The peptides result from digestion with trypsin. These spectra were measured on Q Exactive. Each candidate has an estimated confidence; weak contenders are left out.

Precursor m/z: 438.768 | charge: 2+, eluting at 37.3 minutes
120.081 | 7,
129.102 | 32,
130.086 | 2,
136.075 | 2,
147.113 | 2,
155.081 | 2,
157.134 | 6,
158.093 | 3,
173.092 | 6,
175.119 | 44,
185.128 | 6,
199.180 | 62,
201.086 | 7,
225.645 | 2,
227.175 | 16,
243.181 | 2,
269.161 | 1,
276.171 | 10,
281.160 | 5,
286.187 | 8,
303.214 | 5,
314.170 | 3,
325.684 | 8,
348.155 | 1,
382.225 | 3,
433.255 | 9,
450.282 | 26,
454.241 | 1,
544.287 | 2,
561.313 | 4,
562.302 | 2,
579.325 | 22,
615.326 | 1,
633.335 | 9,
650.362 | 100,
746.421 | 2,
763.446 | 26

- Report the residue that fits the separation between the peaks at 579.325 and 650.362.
  The difference is 71.037, which corresponds to alanine (A), residue mass 71.037.

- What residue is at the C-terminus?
  Arginine [R].

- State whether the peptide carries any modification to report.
  None to report.

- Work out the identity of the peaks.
  m/z 175.119: y1 +R
m/z 303.214: y2 +K
m/z 450.282: y3 +F
m/z 579.325: y4 +E
m/z 650.362: y5 +A
m/z 325.684: y5^2+
m/z 763.446: y6 +L
m/z 382.225: y6^2+
m/z 227.175: b2 +LL
m/z 158.093: y1-NH3
m/z 286.187: y2-NH3
m/z 433.255: y3-NH3
m/z 561.313: y4-H2O
m/z 562.302: y4-NH3
m/z 281.160: y4-H2O^2+
m/z 633.335: y5-NH3
m/z 746.421: y6-NH3
m/z 199.180: a2
m/z 157.134: int. LA-CO
m/z 173.092: int. AE-CO
m/z 185.128: int. LA
m/z 201.086: int. AE
m/z 276.171: int. FK
m/z 314.170: int. LAE
m/z 348.155: int. AEF
m/z 120.081: immonium F

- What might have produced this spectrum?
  {"LLAEFKR": "very high"}

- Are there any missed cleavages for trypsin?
  The number of missed sites is 1: after K6.